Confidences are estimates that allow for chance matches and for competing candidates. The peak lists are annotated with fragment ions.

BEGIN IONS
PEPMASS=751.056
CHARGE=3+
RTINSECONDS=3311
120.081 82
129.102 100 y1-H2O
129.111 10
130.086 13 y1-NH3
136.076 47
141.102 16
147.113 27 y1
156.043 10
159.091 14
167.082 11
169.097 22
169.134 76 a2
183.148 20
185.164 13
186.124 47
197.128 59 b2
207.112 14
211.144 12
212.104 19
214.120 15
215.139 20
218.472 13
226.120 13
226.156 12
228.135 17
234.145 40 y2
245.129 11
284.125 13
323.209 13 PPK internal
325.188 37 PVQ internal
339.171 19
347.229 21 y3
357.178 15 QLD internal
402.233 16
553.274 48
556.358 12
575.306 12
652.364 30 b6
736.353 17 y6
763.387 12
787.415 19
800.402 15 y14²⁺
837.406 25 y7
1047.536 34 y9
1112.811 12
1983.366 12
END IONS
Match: VPVQLDPPKDDPITMEELSK
How sure: 90%
PTMs: none
Formula: C99H163N23O34S
Monoisotopic mass: 2250.1454 Da
Protein: Progesterone binding protein, putative (AFUA_4G06240, Q4WNM2)
Measured neutral mass: 2250.146 Da

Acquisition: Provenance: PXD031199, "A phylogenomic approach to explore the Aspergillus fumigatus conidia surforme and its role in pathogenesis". Trypsin shaving of the conidial surface of four Aspergillus species (A. fumigatus, A. fischeri, A. oerlinghausenensis, A. lentulus) in resting and swollen (4 h germinated) conidia. The aim is to find surface proteins unique to A. fumigatus. Three biological replicates per species. Experimental condition: material: conidial surface peptides (trypsin shaving); medium: potato dextrose agar. Peptides were produced with trypsin as the protease. Data were collected on Q Exactive HF.